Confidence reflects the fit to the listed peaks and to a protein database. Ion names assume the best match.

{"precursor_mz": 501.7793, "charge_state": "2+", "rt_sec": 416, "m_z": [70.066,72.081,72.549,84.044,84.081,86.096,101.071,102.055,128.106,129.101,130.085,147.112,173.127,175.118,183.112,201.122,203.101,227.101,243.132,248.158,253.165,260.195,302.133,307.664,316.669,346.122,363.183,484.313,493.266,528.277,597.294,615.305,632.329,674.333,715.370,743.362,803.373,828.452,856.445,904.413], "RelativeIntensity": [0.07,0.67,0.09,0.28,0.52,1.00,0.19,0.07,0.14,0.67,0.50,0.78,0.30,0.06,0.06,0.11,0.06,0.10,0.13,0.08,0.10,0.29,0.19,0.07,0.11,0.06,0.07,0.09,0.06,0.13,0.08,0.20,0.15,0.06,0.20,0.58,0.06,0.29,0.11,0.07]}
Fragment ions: 147.112 -> y1 | 260.195 -> y2 | 528.277 -> b4 | 615.305 -> b5 | 743.362 -> b6 | 856.445 -> b7 | 129.101 -> y1-H2O | 130.085 -> y1-NH3 | 253.165 -> b2-NH3 | 597.294 -> b5-H2O | 363.183 -> b6-H2O++ | 715.370 -> a6 | 828.452 -> a7 | 493.266 -> parent-NH3++ | 346.122 -> int(EES) | 84.044 -> immonium E-H2O | 84.081 -> immonium K-NH3 | 86.096 -> immonium L/I | 101.071 -> immonium Q | 102.055 -> immonium E
Assignment: LREESQLK
Probability correct: 99%
Next best: none found
Formula: C42H75N13O15
Calculated mass: 1001.5506 Da
Share of listed intensity explained: 70%
Protein match: EVE domain-containing protein (NITMOv2_4415, A0A0K2GIL6)
Location: 127-134
Observed mass: 1001.544 Da

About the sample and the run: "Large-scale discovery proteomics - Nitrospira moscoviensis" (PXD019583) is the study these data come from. The sample material stems from Nitrospira moscoviensis. Experimental condition: run type: fraction series; strain: M-1; genome: NZ_CP011801.1; material: cells; medium: NOB mineral salts medium with nitrite; setting: membrane bioreactor, steady state; extract: soluble protein fraction, high pH reversed-phase fractionated; fraction: high pH fraction 1. enzyme=trypsin. Analysis was carried out on Q Exactive.